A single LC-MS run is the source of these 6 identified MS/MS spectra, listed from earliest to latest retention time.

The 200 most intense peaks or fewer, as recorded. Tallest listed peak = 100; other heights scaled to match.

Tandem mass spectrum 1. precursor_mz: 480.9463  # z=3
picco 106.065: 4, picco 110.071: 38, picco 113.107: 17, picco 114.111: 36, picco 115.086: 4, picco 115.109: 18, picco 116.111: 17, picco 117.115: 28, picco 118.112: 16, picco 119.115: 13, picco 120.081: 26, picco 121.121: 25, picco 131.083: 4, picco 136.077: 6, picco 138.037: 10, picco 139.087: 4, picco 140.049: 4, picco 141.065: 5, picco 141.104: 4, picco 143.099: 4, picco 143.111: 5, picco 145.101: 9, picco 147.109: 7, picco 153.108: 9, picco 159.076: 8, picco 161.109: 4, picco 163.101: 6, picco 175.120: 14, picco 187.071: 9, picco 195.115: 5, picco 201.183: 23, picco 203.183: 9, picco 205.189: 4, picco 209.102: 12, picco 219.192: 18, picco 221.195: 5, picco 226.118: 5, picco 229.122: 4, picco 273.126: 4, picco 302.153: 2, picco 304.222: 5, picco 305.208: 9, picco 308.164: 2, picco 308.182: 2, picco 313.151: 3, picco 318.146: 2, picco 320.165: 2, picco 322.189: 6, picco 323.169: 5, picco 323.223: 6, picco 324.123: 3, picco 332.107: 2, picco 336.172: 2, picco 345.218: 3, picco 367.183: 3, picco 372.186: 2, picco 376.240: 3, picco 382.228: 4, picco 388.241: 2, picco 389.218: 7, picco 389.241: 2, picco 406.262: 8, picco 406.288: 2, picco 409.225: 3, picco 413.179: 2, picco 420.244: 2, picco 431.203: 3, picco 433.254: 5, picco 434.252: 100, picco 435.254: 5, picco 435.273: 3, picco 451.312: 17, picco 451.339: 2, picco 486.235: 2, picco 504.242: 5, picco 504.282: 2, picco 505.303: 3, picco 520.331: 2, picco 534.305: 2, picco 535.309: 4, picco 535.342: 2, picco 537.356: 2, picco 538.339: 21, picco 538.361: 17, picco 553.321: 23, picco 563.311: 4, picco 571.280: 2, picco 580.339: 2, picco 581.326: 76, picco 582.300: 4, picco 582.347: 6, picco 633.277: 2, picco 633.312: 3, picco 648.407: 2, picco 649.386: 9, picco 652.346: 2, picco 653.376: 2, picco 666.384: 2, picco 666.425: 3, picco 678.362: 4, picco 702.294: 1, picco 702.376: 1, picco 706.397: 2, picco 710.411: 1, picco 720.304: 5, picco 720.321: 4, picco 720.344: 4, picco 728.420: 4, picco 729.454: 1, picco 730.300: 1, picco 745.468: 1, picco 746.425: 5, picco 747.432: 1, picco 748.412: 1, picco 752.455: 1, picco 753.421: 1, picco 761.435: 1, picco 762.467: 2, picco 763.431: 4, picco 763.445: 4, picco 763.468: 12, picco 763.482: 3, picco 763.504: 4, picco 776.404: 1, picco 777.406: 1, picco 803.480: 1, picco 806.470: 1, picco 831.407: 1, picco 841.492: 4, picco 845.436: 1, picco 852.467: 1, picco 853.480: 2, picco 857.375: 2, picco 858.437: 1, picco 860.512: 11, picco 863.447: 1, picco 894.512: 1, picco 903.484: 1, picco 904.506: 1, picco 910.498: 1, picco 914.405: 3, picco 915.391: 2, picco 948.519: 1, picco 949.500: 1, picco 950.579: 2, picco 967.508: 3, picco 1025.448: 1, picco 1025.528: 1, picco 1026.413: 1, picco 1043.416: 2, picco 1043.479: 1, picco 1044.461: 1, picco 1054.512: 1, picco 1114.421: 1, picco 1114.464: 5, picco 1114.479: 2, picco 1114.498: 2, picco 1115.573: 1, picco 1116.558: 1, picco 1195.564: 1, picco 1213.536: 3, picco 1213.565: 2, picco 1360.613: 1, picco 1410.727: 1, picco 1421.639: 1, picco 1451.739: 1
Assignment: (+304.21)-EFPPQSK(+304.21), probability 0.99
Calculated monoisotopic mass: 1439.8234 Da
Marked peaks:
tag reporter	113.107
tag reporter	114.111
tag reporter	115.109
tag reporter	116.111
tag reporter	117.115
tag reporter	118.112
tag reporter	119.115
tag reporter	121.121
int(PP)	195.115
int(PQ)	226.118
tag ion	305.208
int(PQS)	313.151
int(PPQ)	323.169
y(4)++	382.228
a(1)	406.262
b(1)	434.252
b(1) 13C	435.254
y(1)	451.312
y(6)++	504.282
y(2)-H2O	520.331
y(2)	538.361
a(2)	553.321
b(2)-H2O	563.311
b(2)	581.326
y(3)-H2O	648.407
y(3)-NH3	649.386
y(3)	666.425
b(3)	678.362
y(4)-H2O	745.468
y(4)-NH3	746.425
y(4)-NH3 13C	747.432
y(4)	763.468
y(5)	860.512
b(5)	903.484

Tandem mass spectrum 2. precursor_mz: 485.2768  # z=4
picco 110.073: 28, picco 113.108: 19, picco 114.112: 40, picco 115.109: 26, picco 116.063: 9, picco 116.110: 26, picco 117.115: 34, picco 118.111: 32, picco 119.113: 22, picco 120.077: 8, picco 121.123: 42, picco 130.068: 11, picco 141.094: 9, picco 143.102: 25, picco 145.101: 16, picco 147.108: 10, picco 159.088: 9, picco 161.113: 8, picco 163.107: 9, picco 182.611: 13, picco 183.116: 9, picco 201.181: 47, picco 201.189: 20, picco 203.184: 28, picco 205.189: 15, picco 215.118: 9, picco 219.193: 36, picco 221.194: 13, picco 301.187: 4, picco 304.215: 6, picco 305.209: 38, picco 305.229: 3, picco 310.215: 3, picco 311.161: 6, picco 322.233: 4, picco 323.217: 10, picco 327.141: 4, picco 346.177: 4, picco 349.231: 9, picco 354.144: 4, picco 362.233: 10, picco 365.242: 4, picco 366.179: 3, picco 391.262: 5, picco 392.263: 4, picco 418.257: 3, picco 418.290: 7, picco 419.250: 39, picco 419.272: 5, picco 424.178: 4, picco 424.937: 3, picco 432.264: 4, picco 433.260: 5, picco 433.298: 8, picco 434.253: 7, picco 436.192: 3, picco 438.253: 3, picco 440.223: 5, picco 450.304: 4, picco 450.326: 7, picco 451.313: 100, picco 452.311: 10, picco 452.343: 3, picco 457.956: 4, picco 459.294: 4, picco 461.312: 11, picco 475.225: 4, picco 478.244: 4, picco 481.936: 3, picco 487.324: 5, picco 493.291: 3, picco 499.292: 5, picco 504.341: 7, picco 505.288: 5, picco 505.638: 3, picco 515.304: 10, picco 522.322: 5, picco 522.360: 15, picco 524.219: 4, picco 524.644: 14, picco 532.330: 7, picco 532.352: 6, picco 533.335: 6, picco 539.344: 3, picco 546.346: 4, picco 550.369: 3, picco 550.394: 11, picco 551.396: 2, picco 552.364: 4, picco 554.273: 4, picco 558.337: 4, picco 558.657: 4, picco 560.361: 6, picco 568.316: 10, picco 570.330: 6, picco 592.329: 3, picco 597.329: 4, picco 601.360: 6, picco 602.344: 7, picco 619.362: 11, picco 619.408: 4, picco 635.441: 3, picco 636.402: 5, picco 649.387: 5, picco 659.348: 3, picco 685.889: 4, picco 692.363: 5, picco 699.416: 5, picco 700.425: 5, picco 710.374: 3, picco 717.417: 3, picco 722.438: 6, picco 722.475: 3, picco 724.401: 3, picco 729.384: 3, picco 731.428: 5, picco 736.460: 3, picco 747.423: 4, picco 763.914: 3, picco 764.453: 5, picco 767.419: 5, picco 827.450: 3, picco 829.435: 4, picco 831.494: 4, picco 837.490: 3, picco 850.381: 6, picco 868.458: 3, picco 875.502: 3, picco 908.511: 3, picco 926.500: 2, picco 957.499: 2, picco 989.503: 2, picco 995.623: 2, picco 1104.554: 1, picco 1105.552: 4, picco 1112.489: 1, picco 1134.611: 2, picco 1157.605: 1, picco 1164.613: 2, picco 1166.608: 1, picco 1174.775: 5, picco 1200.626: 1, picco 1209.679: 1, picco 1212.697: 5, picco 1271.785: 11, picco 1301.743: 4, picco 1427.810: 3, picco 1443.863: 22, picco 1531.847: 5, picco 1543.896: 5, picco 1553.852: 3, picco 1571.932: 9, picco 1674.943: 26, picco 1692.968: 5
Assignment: (+304.21)-NLSQQNLNSLAK(+304.21), probability 0.99
Calculated monoisotopic mass: 1937.1155 Da
Marked peaks:
tag reporter	113.108
tag reporter	114.112
tag reporter	115.109
tag reporter	116.110
tag reporter	117.115
tag reporter	118.111
tag reporter	119.113
tag reporter	121.123
tag ion	305.209
a(1)	391.262
b(1)	419.250
y(1)-H2O	433.298
y(1)	451.313
y(1) 13C	452.311
a(2)	504.341
b(2)-NH3	515.304
y(2)	522.360
b(2)	532.330
b(3)-H2O	601.360
b(3)-NH3	602.344
b(3)	619.362
y(3)	635.441
y(4)	722.475
b(4)	747.423
b(6)	989.503
y(9)-H2O	1301.743

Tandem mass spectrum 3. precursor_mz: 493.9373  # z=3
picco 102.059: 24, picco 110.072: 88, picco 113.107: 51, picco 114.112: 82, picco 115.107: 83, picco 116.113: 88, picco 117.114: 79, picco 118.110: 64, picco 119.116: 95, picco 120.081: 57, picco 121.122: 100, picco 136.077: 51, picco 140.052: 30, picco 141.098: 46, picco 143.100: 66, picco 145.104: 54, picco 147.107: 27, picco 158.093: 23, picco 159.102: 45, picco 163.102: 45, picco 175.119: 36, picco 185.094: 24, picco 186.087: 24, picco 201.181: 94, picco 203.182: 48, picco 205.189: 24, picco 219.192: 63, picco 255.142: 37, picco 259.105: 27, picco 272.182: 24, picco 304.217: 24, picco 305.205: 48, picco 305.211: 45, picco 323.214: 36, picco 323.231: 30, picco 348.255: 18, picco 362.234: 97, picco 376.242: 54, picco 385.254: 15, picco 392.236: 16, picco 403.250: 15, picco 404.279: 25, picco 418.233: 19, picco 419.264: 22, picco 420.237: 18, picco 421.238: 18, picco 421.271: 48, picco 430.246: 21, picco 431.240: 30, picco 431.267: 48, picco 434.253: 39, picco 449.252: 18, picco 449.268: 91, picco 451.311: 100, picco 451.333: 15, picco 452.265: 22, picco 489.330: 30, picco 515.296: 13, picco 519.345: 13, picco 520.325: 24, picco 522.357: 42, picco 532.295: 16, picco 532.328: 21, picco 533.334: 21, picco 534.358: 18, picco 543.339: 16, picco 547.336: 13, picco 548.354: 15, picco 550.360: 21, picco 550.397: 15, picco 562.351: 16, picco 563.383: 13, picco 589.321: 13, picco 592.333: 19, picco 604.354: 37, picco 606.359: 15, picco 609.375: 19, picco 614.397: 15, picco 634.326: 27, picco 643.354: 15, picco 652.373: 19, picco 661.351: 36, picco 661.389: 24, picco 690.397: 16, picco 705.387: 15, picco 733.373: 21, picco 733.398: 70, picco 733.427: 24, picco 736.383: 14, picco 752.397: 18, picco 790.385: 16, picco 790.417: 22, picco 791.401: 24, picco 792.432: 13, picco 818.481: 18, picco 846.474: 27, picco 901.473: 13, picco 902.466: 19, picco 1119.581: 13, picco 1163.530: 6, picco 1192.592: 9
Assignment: (+304.21)-GSIQEEFLPR, probability 0.99
Calculated monoisotopic mass: 1478.8036 Da
Marked peaks:
tag reporter	113.107
tag reporter	114.112
tag reporter	115.107
tag reporter	116.113
tag reporter	117.114
tag reporter	118.110
tag reporter	119.116
tag reporter	121.122
y(1)-NH3	158.093
y(1)	175.119
y(2)-NH3	255.142
y(2)	272.182
tag ion	305.211
b(1)	362.234
y(3)	385.254
a(2)	421.271
b(2)-H2O	431.267
b(2)	449.268
y(4)-NH3	515.296
y(4)	532.328
a(3)	534.358
b(3)	562.351
y(5)-H2O	643.354
y(5)	661.351
b(4)	690.397
y(6)	790.417
y(7)-NH3	901.473

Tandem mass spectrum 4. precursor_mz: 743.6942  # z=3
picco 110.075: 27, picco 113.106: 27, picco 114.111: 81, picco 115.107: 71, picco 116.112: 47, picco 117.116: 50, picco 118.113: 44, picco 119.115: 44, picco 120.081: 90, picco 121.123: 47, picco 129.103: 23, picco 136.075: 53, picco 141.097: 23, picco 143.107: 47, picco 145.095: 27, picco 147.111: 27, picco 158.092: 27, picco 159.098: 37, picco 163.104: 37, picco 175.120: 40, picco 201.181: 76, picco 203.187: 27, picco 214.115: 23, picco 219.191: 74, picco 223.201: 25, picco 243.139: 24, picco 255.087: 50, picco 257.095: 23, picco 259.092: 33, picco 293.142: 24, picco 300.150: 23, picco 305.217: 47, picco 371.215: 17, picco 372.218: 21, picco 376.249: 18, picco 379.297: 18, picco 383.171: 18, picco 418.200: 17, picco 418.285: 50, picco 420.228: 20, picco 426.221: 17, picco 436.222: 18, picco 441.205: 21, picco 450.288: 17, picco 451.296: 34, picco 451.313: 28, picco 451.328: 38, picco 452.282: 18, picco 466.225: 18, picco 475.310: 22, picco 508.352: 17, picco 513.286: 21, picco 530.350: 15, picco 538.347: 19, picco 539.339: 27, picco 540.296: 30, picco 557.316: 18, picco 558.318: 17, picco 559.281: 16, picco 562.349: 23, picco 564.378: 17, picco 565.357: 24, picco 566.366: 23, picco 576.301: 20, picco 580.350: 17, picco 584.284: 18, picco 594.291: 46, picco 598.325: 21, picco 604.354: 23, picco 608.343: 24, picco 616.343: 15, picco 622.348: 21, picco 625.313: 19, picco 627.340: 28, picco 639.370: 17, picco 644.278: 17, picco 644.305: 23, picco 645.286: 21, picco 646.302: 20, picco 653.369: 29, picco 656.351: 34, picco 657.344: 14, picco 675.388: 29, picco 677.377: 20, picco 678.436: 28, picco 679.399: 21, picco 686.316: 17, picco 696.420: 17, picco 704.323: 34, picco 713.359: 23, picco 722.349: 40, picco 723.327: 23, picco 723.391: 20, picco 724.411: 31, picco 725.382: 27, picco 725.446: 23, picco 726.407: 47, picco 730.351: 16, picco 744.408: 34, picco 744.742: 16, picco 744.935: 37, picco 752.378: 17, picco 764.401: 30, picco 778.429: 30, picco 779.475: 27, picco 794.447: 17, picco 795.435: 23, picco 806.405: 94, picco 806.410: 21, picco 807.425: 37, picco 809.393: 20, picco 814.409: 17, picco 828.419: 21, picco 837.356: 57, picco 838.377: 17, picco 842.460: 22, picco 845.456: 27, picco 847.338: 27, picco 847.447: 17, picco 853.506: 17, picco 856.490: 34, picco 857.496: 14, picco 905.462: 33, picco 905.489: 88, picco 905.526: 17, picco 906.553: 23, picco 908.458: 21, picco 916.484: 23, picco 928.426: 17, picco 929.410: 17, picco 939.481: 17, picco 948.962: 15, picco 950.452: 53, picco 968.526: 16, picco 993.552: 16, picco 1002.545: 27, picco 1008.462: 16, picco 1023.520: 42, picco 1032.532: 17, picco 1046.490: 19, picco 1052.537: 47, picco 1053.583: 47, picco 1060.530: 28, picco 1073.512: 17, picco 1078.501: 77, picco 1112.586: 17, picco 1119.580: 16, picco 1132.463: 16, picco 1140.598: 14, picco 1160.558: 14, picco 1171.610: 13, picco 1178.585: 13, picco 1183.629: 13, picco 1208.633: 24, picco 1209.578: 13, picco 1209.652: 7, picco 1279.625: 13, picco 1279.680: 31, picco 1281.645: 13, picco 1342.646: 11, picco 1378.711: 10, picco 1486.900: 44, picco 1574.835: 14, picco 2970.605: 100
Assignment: (+42.01)-SK(+304.21)EDVFVGAIDQGTSSSR, probability 0.99
Calculated monoisotopic mass: 2228.1228 Da
Marked peaks:
tag reporter	113.106
tag reporter	114.111
tag reporter	115.107
tag reporter	116.112
tag reporter	117.116
tag reporter	118.113
tag reporter	119.115
y(1)-NH3	158.092
y(1)	175.120
int(AID)	300.150
tag ion	305.217
y(4)-H2O	418.200
y(4)	436.222
b(2)	562.349
b(7)++	576.301
y(6)	594.291
int(K(+304.21)ED)	677.377
y(7)-H2O	704.323
y(7)	722.349
a(4)	778.429
b(4)	806.410
b(12)-H2O++	809.393
y(8)	837.356
b(5)	905.489
y(9)	950.452
b(6)	1052.537
y(11)-H2O	1060.530
y(11)	1078.501
y(12)-NH3	1160.558
b(8)	1208.633
b(8) 13C	1209.652
b(9)	1279.680

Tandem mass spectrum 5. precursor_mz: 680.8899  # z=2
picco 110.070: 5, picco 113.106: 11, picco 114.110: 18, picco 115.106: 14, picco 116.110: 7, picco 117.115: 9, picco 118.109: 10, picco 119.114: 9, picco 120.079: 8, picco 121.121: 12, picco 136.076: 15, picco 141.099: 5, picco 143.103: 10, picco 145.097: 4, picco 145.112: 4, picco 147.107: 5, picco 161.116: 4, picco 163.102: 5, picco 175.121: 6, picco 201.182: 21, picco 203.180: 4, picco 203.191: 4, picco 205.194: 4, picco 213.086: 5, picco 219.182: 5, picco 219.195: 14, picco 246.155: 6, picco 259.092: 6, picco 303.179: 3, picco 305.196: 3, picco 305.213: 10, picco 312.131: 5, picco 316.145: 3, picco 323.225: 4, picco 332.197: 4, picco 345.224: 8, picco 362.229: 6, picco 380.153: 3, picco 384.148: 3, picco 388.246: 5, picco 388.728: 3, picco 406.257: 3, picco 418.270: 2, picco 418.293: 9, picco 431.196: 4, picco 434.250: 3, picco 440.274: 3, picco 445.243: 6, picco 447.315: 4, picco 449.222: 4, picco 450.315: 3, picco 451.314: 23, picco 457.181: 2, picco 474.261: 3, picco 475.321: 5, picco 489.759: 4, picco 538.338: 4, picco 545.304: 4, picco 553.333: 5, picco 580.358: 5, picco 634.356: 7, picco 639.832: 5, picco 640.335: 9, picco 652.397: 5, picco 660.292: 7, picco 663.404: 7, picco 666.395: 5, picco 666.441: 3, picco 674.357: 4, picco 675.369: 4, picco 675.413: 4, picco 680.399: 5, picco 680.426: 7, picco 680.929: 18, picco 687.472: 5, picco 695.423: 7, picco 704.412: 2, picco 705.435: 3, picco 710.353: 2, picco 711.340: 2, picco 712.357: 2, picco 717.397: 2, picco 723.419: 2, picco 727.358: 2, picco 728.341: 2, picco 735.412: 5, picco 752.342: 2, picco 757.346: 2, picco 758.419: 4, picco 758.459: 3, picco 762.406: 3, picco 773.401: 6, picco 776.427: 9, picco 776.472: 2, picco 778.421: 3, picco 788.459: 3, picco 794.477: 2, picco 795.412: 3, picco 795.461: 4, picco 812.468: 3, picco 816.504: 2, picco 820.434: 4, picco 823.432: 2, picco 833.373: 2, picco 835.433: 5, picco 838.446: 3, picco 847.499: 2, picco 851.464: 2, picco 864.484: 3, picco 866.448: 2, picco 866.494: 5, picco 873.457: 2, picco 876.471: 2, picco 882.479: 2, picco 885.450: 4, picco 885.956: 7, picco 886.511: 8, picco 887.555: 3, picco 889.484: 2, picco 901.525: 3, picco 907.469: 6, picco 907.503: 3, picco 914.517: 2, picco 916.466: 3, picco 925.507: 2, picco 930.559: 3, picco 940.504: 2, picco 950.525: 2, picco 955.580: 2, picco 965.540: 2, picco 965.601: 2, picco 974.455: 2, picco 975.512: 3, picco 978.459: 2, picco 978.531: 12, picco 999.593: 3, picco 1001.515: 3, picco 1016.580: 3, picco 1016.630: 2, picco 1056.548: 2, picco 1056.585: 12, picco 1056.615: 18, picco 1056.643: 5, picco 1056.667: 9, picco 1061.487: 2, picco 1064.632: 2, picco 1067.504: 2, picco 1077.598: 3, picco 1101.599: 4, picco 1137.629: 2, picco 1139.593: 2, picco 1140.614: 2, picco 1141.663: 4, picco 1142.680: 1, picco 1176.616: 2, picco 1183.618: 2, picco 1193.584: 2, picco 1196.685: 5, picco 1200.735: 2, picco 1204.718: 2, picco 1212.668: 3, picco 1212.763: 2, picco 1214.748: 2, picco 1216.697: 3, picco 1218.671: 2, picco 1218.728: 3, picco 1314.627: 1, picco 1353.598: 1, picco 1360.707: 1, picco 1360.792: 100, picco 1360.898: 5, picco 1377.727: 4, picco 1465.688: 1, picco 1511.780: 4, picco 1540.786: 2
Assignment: (+304.21)-GILVEAELGR, probability 0.90
Calculated monoisotopic mass: 1359.8029 Da
Marked peaks:
tag reporter	113.106
tag reporter	114.110
tag reporter	115.106
tag reporter	116.110
tag reporter	117.115
tag reporter	118.109
tag reporter	119.114
tag reporter	121.121
y(1)	175.121
tag ion	305.213
y(3)	345.224
b(1)	362.229
a(2)	447.315
y(4)	474.261
b(2)	475.321
y(5)	545.304
y(6)	674.357
b(4)	687.472
y(7)	773.401
b(5)	816.504
y(8)	886.511
b(6)	887.555
y(9)	999.593
b(7)	1016.580

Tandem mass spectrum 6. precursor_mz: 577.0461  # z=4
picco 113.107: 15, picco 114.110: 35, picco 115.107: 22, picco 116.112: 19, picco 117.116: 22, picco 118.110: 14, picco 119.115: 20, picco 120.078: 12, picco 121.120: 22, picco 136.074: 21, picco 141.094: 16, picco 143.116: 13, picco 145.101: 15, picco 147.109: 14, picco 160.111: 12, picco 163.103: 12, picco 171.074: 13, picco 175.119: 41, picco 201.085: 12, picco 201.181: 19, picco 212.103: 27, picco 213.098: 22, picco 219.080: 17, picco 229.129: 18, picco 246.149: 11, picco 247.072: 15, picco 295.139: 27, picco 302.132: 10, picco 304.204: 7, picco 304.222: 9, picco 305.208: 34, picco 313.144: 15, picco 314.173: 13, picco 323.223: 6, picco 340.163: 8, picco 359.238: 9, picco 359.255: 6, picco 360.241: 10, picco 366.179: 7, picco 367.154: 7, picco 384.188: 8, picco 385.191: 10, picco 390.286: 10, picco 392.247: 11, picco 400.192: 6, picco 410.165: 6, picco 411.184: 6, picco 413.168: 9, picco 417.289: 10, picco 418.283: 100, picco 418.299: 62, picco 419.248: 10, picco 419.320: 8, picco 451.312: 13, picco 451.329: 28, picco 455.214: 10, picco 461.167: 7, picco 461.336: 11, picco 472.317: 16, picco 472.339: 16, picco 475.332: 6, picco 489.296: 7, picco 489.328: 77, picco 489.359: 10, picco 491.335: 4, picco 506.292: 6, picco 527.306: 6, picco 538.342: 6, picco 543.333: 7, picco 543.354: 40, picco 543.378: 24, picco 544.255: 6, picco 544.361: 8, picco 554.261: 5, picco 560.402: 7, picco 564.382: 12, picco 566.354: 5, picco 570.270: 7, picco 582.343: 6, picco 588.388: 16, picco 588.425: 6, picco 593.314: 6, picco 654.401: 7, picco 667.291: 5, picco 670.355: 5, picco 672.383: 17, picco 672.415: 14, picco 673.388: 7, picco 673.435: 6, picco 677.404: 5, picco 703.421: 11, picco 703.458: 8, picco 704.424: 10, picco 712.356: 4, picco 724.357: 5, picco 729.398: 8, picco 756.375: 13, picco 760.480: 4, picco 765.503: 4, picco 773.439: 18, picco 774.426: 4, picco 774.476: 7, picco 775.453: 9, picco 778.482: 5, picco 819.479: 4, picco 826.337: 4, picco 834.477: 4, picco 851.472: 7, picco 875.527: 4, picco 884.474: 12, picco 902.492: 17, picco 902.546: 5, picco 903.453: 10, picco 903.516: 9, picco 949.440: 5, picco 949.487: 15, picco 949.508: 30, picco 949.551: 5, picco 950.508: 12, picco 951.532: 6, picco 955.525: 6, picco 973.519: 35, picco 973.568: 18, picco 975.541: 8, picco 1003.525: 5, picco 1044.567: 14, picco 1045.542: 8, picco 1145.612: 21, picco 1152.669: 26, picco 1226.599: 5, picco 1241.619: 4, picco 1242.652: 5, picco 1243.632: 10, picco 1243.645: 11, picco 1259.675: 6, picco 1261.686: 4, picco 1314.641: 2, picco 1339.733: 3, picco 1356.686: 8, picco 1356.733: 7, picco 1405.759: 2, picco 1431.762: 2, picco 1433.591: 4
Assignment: (+304.21)-IAVDMDPNTAAETEALIAR, probability 0.99
Calculated monoisotopic mass: 2304.1938 Da
Marked peaks:
tag reporter	113.107
tag reporter	114.110
tag reporter	115.107
tag reporter	116.112
tag reporter	117.116
tag reporter	118.110
tag reporter	119.115
tag reporter	121.120
y(1)	175.119
y(2)-NH3	229.129
y(2)	246.149
int(PNT-H2O)	295.139
int(AET)	302.132
tag ion	305.208
int(PNT)	313.144
int(EAL)	314.173
y(3)	359.238
int(PNTA)	384.188
a(1)	390.286
b(1)	418.299
int(PNTAA)	455.214
int(VDMD)	461.167
a(2)	461.336
y(4)	472.317
b(2)	489.328
y(5)	543.354
y(5) 13C	544.361
a(3)	560.402
b(3)	588.388
y(6)-H2O	654.401
y(13)-NH3++	670.355
y(6)	672.415
b(4)	703.421
b(4) 13C	704.424
y(7)	773.439
b(5)	834.477
y(8)-H2O	884.474
y(8)	902.492
b(6)	949.487
y(9)-H2O	955.525
y(9)	973.519
y(10)	1044.567
y(11)	1145.612
y(12)-H2O	1241.619
y(12)-NH3	1242.652
b(9)-H2O	1243.632
y(12)	1259.675
b(10)-H2O	1314.641
y(13)	1356.733

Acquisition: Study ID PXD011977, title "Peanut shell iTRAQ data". Derived from Arachis hypogaea. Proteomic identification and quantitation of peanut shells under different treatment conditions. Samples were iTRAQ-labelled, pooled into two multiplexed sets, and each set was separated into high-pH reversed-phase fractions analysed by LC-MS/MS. Experimental condition: run type: fraction series; material: shell; extract: high-pH reversed-phase peptide fraction; itraq channels: mixed treatment conditions. Proteolytic enzyme: trypsin. The instrument in this experiment was TripleTOF 5600.